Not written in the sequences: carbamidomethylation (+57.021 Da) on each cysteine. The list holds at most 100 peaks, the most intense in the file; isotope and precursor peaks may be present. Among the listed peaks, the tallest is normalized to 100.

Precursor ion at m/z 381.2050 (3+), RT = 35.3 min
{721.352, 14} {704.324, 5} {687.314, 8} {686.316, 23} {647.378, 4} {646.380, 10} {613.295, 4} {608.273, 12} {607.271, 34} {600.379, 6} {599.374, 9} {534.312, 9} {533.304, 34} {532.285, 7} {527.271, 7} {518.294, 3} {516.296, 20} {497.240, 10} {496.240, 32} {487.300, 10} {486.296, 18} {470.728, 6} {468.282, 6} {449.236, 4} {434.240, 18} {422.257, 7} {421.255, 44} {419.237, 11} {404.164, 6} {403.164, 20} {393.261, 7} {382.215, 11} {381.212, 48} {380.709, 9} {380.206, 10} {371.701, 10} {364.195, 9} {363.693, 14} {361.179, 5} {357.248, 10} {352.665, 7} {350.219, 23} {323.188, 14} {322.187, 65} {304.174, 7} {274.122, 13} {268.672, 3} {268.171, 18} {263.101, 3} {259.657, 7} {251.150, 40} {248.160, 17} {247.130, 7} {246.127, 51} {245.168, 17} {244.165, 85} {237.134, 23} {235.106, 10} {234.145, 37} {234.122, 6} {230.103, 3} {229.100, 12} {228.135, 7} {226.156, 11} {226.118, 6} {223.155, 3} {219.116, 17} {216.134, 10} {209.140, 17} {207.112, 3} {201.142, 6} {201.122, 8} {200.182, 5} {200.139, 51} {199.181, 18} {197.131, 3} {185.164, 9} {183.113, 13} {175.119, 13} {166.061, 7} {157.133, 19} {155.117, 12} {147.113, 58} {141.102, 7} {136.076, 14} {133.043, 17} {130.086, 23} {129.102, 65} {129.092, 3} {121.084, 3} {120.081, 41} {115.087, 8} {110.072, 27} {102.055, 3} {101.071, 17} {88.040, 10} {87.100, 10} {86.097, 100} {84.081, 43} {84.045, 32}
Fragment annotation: {"147.113": "y1", "234.145": "y2", "496.240": "y4", "721.352": "y6", "361.179": "y6 2+", "322.187": "b3", "421.255": "b4", "259.657": "b5 2+", "129.102": "y1-H2O", "130.086": "y1-NH3", "216.134": "y2-H2O", "607.271": "y5-NH3", "704.324": "y6-NH3", "352.665": "y6-NH3 2+", "470.728": "y8-NH3 2+", "527.271": "y9-NH3 2+", "304.174": "b3-H2O", "157.133": "a2", "393.261": "a4", "350.219": "internal LHV", "84.045": "Imm-Q-NH3", "84.081": "Imm-K-NH3", "86.097": "Imm-L/I", "88.040": "Imm-D", "101.071": "Imm-Q", "110.072": "Imm-H", "120.081": "Imm-F", "87.100": "Imm-L/I isotope", "121.084": "Imm-F isotope", "323.188": "b3 isotope", "422.257": "b4 isotope", "497.240": "y4 isotope", "608.273": "y5-NH3 isotope"}
Best candidate: ALHVPQDFSK
Est. probability: 99%
Could also be: none
PTMs: none; Molecular formula: C52H80N14O15; Precursor mass error: +0.4 ppm; Backbone bonds with an ion: 6 of 9; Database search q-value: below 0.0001; Protein match: Serpin domain-containing protein (A0A7M6UNT5); Position in protein: 97-106; Order not fixed by the main ion series: A1-H3, D7-F8

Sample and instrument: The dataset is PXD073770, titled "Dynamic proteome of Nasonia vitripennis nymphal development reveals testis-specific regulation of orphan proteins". Biological source: Nasonia vitripennis. The proteins had been digested by trypsin. MS used: Q Exactive HF.